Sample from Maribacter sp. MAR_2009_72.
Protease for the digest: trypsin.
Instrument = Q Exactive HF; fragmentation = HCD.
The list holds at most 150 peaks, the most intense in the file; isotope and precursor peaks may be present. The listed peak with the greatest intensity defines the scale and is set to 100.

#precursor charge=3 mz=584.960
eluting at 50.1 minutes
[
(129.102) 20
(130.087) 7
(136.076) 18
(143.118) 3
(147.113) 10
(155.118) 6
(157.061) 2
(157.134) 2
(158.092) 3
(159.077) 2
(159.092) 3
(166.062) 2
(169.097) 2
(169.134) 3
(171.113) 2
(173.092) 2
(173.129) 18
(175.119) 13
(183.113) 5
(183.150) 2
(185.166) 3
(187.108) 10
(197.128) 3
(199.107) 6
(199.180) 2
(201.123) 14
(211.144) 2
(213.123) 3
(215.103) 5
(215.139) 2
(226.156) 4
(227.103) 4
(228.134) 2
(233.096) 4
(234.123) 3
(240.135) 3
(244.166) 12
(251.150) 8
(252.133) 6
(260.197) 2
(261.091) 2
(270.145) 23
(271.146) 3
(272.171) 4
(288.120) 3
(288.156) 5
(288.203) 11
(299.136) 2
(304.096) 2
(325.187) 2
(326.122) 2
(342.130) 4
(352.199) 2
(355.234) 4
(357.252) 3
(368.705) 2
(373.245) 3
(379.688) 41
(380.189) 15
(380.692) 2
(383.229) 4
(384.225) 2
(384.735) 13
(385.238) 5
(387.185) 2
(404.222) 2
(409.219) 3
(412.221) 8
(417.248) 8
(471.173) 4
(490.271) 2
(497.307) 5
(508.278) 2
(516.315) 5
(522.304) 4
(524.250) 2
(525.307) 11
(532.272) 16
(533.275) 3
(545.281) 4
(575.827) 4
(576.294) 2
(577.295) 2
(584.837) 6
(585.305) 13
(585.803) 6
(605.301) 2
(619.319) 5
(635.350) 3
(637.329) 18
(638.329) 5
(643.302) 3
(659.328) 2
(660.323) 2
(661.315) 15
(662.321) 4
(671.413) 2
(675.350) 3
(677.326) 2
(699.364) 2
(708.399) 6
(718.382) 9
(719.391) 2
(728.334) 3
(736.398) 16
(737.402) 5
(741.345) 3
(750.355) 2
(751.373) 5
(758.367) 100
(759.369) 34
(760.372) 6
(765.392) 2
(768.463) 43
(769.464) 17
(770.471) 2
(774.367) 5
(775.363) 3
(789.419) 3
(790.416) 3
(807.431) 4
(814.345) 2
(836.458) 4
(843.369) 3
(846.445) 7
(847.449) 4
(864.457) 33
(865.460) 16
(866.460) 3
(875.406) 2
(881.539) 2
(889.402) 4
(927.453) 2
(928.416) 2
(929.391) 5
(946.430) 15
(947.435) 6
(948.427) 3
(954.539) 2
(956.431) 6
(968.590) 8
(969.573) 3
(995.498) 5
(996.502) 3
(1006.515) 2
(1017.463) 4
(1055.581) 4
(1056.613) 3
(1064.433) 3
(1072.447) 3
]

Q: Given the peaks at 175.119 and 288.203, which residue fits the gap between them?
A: It works out to 113.084, which fits leucine or isoleucine (L/I) (residue mass 113.084).

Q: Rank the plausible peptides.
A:
* IHTGIDVAGMPEDELR, probability 0.99

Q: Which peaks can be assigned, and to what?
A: 143.12: internal GI-CO, 158.09: y1-NH3, 159.08: internal TG, 171.11: internal GI, 175.12: y1, 187.11: internal DV-CO, 199.11: internal PE-CO, 215.10: internal DV, 227.10: internal PE, 228.13: internal VAG, 251.15: b2, 288.20: y2, 342.13: internal PED, 352.20: b3, 368.71: b7(2+), 379.69: y6(2+), 380.19: y6(2+) iso1, 380.69: y6(2+) iso2, 387.19: internal TGID, 404.22: b8(2+), 409.22: b4, 417.25: y3, 471.17: internal PEDE, 522.30: b5, 532.27: y4, 533.28: y4 iso1, 619.32: b6-H2O, 637.33: b6, 638.33: b6 iso1, 643.30: y5-H2O, 661.32: y5, 662.32: y5 iso1, 708.40: a7, 718.38: b7-H2O, 719.39: b7-H2O iso1, 736.40: b7, 737.40: b7 iso1, 741.35: y6-NH3, 758.37: y6, 759.37: y6 iso1, 760.37: y6 iso2, 789.42: b8-H2O, 790.42: b8-H2O iso1, 807.43: b8, 836.46: a9, 846.45: b9-H2O, 847.45: b9-H2O iso1, 864.46: b9, 865.46: b9 iso1, 866.46: b9 iso2, 889.40: y7, 928.42: y8-H2O, 946.43: y8, 947.44: y8 iso1, 995.50: b10, 996.50: b10 iso1, 1017.46: y9

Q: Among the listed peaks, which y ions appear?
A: y1, y2, y3, y4, y5, y6, y7, y8 and y9.

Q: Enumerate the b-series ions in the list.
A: b2, b3, b4, b5, b6, b7, b8, b9 and b10.

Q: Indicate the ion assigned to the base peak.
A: The peak at m/z 758.367 belongs to y6, i.e. the last 6 residues (PEDELR), charge 1+.

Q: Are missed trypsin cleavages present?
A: No.